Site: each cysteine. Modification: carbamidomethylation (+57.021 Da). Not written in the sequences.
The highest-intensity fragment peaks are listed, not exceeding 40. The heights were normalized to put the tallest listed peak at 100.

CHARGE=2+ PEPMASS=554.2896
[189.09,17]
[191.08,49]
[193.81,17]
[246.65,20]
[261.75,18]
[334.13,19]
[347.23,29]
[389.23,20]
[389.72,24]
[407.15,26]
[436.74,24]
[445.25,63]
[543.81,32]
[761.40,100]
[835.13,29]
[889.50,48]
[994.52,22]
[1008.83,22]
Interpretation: SMKGEDLTVK
P(correct): 0.90
Next best: n/a
Chemical formula: C46H82N12O17S
Theoretical neutral mass: 1106.5642 Da
Mass error: +0.4 ppm
Share of listed intensity explained: 54%
Bonds covered: 3 of 9
Source protein: Aspartyl-tRNA synthetase-like protein (CTHT_0060810, G0SF50)
Protein's organism: Chaetomium thermophilum
Observed mass: 1106.565 Da
Order taken from the database: S1-M2, G4-L7, T8-K10
Ions assigned: y3 at 347.23, y7 at 761.40, y8 at 889.50, y8^2+ at 445.25, y8-17^2+ at 436.74, a2 at 191.08

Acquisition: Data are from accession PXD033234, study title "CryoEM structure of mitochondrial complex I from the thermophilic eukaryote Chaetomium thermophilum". Species: Thermochaetoides thermophila. Sample details: material: purified mitochondrial complex I. The proteins had been digested by trypsin. Instrument used: Orbitrap Fusion Lumos. Fragmentation used: HCD.